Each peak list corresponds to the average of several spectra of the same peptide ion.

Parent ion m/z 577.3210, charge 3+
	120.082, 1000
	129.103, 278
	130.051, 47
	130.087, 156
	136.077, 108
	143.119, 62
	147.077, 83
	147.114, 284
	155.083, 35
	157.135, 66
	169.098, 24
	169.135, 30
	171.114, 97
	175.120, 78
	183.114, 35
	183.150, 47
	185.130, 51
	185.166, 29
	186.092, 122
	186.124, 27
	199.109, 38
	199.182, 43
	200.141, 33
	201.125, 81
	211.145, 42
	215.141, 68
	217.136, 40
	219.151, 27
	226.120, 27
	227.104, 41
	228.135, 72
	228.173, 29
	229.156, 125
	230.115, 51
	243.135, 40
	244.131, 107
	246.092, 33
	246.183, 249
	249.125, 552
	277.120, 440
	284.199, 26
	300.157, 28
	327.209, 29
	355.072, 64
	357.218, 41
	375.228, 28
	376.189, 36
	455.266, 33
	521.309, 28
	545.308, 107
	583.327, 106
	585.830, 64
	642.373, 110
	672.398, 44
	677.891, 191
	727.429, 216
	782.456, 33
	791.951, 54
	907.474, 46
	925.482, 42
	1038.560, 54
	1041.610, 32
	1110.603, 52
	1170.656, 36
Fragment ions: 147.114 y1+ +K; 246.183 y2+ +V; 375.228 y3+ +E; 672.398 y6+ +PTV; 1041.610 y9+ +NVR; 521.309 y9++; 1170.656 y10+ +E; 585.830 y10++; 642.373 y11++ +L; 677.891 y12++ +A; 727.429 y13++ +V; 791.951 y14++ +E; 277.120 b2+ +FE; 376.189 b3+ +V; 129.103 y1-H2O+; 130.087 y1-NH3+; 228.173 y2-H2O+; 229.156 y2-NH3+; 357.218 y3-H2O+; 249.125 a2+; 143.119 int(VA-CO); 157.135 int(AL-CO); 171.114 int(VA); 183.114 int(TV-H2O); 185.130 int(AL); 199.109 int(PT); 201.125 int(TV); 215.141 int(LE-CO); 243.135 int(LE); 284.199 int(VAL); 300.157 int(EVA); 120.082 imm. F
Best candidate: FEVALENVRPTVEVK (very strong)
Modifications: none | Bonds covered: 10 of 14 | Species: Escherichia coli

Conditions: Sample species: Escherichia coli. Peptides were fragmented with HCD.